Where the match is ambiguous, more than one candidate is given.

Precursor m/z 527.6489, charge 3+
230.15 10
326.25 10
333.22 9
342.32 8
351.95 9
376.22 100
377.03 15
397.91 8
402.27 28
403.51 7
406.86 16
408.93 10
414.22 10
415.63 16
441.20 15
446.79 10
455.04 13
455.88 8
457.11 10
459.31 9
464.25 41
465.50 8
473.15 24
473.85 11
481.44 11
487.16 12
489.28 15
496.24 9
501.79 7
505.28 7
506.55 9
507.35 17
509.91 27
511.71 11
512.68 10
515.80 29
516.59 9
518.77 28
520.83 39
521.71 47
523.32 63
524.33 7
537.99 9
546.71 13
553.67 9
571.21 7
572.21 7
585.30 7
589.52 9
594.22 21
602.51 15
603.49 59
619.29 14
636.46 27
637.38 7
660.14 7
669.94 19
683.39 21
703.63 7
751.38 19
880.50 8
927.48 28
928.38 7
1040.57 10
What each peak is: y1 (376.22), y2 (523.32), y3 (636.46), y4 (751.38), y5 (880.50), y7 2+ (669.94), b5 2+ (415.63), b6 2+ (473.15), b8 2+ (603.49), y2-H2O (505.28), b4-H2O 2+ (342.32), b5-H2O 2+ (406.86), b6-H2O (927.48), b6-H2O 2+ (464.25), b7-H2O (1040.57), b7-H2O 2+ (520.83), y6 2+ or y3-NH3 (619.29), prec-H2O 3+ (521.71), y1 isotope (377.03), y2 isotope (524.33), y3 isotope (637.38), b6-H2O isotope (928.38)
Proposed peptide: ELTK(+229.16)EDLFK(+229.16) [0.99]
Chemical formula: C67[13C]8H123N13[15N]2O21; Mass error: +1.4 ppm; Matched intensity: 53%; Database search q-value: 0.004; Source protein: Sororin (CDCA5, Q96FF9); Species: Homo sapiens; Precursor neutral mass: 1579.925 Da; Stretches of unproven order: E1-L2, T3-K4

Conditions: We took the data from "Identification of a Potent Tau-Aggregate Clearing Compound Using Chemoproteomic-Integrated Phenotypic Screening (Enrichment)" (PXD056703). Sample source (organism): Homo sapiens. Experimental condition: strain: SH-SY5Y; material: cell lysate; extract: streptavidin enrichment of probe-labelled proteins. The peptides result from digestion with trypsin. The peptide ions were fragmented by CID; the mass spectrometer was Orbitrap Fusion Lumos. Fragment m/z values are accurate only to about 0.5.